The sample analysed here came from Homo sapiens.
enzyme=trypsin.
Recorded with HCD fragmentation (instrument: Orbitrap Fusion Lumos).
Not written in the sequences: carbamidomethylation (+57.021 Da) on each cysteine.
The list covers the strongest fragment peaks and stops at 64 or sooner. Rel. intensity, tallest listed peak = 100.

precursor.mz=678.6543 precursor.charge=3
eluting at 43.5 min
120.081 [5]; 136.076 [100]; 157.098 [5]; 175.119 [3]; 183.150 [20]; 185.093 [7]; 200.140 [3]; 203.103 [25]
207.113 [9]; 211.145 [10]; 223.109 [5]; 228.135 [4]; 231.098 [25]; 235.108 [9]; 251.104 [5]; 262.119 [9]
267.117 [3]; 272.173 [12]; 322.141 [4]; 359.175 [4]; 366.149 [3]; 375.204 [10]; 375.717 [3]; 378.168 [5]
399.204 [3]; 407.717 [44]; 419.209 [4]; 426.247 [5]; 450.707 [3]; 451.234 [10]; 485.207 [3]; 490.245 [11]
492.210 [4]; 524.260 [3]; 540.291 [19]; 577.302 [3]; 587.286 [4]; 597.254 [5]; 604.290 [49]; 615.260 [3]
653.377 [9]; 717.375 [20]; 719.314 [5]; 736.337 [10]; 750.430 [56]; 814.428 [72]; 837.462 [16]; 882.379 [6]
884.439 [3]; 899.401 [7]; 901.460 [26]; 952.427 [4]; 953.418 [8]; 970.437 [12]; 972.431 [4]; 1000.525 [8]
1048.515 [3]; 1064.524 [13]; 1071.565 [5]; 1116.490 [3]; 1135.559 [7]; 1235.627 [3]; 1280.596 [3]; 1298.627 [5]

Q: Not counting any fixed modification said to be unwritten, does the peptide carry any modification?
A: Yes, it bears oxidation on M15.

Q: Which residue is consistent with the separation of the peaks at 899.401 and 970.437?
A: The interval measures 71.036 and matches alanine (A), residue mass 71.037.

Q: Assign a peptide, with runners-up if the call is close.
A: TEFNLMYAYSPLNAM(+15.99)PR
Reliability: 99%

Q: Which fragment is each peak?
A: 120.081 [F immonium], 136.076 [Y immonium], 157.098 [internal-SP-CO], 175.119 [y1], 183.150 [internal-PL-CO], 185.093 [internal-SP], 200.140 [internal-NL-CO], 203.103 [a2], 207.113 [internal-YA-CO], 211.145 [internal-PL], 223.109 [internal-YS-CO], 228.135 [internal-NL], 231.098 [b2], 235.108 [internal-YA], 251.104 [internal-YS], 262.119 [internal-FN], 272.173 [y2], 322.141 [internal-AYS], 359.175 [internal-NLM], 366.149 [internal-MYA], 375.204 [internal-FNL], 375.717 [y7-CH4SO(2+)], 378.168 [b3], 399.204 [y7-NH3(2+)], 407.717 [y7(2+)], 419.209 [y3], 426.247 [y4-CH4SO], 451.234 [y8(2+)], 485.207 [internal-YAYS], 490.245 [y4], 492.210 [b4], 540.291 [y5-CH4SO], 587.286 [b5-H2O], 604.290 [y5], 653.377 [y6-CH4SO], 717.375 [y6], 719.314 [b6-NH3], 736.337 [b6], 750.430 [y7-CH4SO], 814.428 [y7], 837.462 [y8-CH4SO], 882.379 [b7-NH3], 884.439 [y8-NH3], 899.401 [b7], 901.460 [y8], 952.427 [b8-H2O], 953.418 [b8-NH3], 970.437 [b8], 1000.525 [y9-CH4SO], 1064.524 [y9], 1071.565 [y10-CH4SO], 1135.559 [y10], 1298.627 [y11]

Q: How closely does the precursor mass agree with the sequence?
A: Referenced to the computed m/z of 678.6535, the error is +1.2 ppm.

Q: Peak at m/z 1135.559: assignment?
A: It is y10 at m/z 1135.559: the last 10 residues (AYSPLNAMPR), charge 1+.

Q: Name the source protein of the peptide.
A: Histone-lysine N-methyltransferase SETD5 (SETD5, Q9C0A6), residues 979 to 995.

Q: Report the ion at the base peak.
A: That's Y immonium at m/z 136.076, in other words the immonium ion of tyrosine.